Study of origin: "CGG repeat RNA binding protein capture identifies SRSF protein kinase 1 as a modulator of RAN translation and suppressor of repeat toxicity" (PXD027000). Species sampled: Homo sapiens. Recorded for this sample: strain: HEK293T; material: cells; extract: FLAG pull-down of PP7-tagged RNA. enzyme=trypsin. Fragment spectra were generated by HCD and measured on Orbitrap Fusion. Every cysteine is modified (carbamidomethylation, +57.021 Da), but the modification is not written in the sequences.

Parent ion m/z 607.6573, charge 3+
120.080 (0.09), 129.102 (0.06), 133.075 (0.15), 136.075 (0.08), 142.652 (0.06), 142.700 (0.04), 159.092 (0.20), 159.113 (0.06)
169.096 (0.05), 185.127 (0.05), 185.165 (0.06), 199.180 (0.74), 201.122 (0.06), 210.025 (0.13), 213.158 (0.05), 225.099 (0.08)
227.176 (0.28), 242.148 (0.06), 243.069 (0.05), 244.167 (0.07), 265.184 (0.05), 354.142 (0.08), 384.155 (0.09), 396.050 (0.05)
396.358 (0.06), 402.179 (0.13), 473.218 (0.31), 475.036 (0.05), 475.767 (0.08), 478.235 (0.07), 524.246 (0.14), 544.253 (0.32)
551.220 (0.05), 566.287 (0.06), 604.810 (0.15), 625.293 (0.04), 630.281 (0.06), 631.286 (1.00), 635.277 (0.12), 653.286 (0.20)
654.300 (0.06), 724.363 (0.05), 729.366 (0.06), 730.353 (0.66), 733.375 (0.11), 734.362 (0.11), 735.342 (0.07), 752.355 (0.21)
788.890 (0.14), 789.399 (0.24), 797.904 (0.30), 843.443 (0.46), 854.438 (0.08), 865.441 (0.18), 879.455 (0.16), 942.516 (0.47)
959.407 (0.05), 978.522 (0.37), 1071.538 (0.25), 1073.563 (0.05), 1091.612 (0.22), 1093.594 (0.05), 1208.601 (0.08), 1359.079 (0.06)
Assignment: LIEGLSHEVIVSAACGR(+10)
Certainty: 0.99
PTMs: a heavy SILAC label on R17
Chemical formula: C71[13C]6H131N19[15N]4O25S
Monoisotopic mass: 1819.9490 Da
Precursor mass error: +0.6 ppm
Explained intensity: 70%
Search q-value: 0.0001
Source protein: Protein RCC2 (RCC2, Q9P258)
Protein positions: 195-211
Organism: Homo sapiens
Neutral mass: 1819.950 Da
Peak assignments:
185.127,y1
185.165,internal-VI-CO
199.180,a2
201.122,internal-LS
213.158,internal-VI
225.099,internal-SH
227.176,b2
242.148,y2
354.142,internal-SHE
402.179,y3
473.218,y4
544.253,y5
604.810,y11(2+)
631.286,y6
724.363,y14-H2O(2+)
730.353,y7
733.375,y14(2+)
788.890,y15-H2O(2+)
789.399,y15-H2O(2+) 13C
797.904,y15(2+)
843.443,y8
854.438,y16(2+)
879.455,b8
942.516,y9
978.522,b9
1071.538,y10
1091.612,b10
1208.601,y11